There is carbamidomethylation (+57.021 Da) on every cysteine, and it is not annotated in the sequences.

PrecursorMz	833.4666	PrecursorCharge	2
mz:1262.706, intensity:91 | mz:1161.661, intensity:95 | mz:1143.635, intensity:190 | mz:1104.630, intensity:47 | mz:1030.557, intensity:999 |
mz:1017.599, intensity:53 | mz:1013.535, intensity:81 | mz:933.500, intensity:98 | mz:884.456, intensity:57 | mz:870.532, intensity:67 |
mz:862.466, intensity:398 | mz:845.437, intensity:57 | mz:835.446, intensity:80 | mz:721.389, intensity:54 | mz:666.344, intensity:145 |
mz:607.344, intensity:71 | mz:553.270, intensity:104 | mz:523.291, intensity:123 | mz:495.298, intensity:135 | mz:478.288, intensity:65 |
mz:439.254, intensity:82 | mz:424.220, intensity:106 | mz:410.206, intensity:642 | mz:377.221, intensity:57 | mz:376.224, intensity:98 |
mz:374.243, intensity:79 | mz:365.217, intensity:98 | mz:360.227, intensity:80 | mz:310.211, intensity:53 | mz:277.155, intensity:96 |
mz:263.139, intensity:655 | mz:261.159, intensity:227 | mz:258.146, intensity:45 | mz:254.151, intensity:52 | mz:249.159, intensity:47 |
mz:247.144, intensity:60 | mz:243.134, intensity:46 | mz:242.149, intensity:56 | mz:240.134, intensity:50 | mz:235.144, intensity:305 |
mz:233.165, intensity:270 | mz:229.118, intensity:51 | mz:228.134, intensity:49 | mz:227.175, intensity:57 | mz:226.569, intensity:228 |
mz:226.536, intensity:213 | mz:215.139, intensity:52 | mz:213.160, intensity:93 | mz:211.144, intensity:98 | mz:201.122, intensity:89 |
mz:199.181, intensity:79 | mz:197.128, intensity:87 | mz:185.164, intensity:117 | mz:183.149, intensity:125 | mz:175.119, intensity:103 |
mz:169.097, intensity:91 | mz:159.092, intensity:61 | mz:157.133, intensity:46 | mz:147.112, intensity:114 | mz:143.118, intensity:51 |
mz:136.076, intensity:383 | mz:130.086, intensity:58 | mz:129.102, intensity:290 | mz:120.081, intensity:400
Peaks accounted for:
immonium F 120.081
y1-H2O 129.102
y1-NH3 130.086
immonium Y 136.076
y1 147.112
int PA 169.097
int LP-CO 183.149
int VI-CO 185.164
int PV 197.128
int IL-CO 199.181
int LP 211.144
int VI 213.160
int IE-CO 215.139
int IL 227.175
int FI-CO 233.165
a2 235.144
int IE 243.134
int VF 247.144
int FI 261.159
b2 263.139
int PVI 310.211
int VFI 360.227
int PAPV 365.217
int FIL 374.243
b3 410.206
y3 424.220
int PVIE 439.254
a4 495.298
b4 523.291
int PAPVIE 607.344
y5 666.344
y7-NH3 845.437
y7 862.466
y8 933.500
y9-NH3 1013.535
y9 1030.557
y10 1143.635
Candidates:
1) YVFILPAPVIENYK, 99%
Calculated monoisotopic mass: 1664.9178 Da | Error: +0.5 ppm | Share of listed intensity explained: 77% | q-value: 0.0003 | Protein: Uncharacterized protein (Ferpe_1544, H9UDL8) | Residues: 96-109 | Protein's organism: Fervidobacterium pennivorans | Precursor neutral mass: 1664.919 Da

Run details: Sampled organism(s): Fervidobacterium pennivorans DSM 9078. Sample details: strain: DSM 9078; genome: CP003260. Proteolytic enzyme: trypsin. Acquisition was done on Orbitrap Exploris 480.